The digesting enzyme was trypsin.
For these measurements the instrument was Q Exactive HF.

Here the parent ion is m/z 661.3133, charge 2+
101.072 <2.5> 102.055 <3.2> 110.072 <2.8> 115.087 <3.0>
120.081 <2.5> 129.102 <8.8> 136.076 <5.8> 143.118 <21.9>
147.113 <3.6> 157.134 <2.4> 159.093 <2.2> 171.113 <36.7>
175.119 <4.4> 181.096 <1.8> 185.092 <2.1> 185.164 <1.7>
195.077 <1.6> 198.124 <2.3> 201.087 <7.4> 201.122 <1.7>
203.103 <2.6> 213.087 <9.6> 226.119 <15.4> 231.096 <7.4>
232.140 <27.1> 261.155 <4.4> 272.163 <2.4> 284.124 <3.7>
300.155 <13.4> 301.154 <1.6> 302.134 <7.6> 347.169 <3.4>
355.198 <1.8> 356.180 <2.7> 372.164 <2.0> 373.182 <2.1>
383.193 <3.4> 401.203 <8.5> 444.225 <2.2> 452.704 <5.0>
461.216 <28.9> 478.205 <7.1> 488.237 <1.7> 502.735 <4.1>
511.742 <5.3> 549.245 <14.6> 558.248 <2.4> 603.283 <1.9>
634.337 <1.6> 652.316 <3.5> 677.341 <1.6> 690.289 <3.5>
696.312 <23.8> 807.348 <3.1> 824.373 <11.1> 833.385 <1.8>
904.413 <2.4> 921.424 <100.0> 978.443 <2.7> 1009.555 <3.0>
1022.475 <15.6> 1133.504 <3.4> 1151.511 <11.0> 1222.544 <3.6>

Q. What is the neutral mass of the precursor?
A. 1320.612 Da, found by subtracting 1.00728 from the m/z and multiplying the difference by 2.

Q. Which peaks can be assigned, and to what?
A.
m/z 175.12: y1 +R
m/z 232.14: y2 +G
m/z 347.17: y3 +D
m/z 478.21: y4 +M
m/z 549.25: y5 +A
m/z 696.31: y6 +F
m/z 824.37: y7 +Q
m/z 921.42: y8 +P
m/z 461.22: y8++
m/z 1022.48: y9 +T
m/z 511.74: y9++
m/z 1151.51: y10 +E
m/z 1222.54: y11 +A
m/z 171.11: b2 +VA
m/z 300.16: b3 +E
m/z 401.20: b4 +T
m/z 807.35: y7-NH3
m/z 452.70: y8-NH3++
m/z 502.74: y9-H2O++
m/z 1133.50: y10-H2O
m/z 383.19: b4-H2O
m/z 143.12: a2
m/z 272.16: a3
m/z 652.32: p-H2O++
m/z 198.12: internal PQ-CO
m/z 201.09: internal AE
m/z 203.10: internal ET-CO
m/z 213.09: internal ET-H2O
m/z 226.12: internal PQ
m/z 231.10: internal ET
m/z 284.12: internal AET-H2O
m/z 302.13: internal AET
m/z 444.23: internal PQFA
m/z 690.29: internal PQFAMD
m/z 101.07: imm Q
m/z 102.06: imm E
m/z 120.08: imm F

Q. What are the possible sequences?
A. VAETPQFAMDGR (prob. 0.99)

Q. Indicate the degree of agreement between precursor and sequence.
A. The calculated m/z is 661.3139, so the error is -0.9 ppm.

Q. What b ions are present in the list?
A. b2, b3 and b4.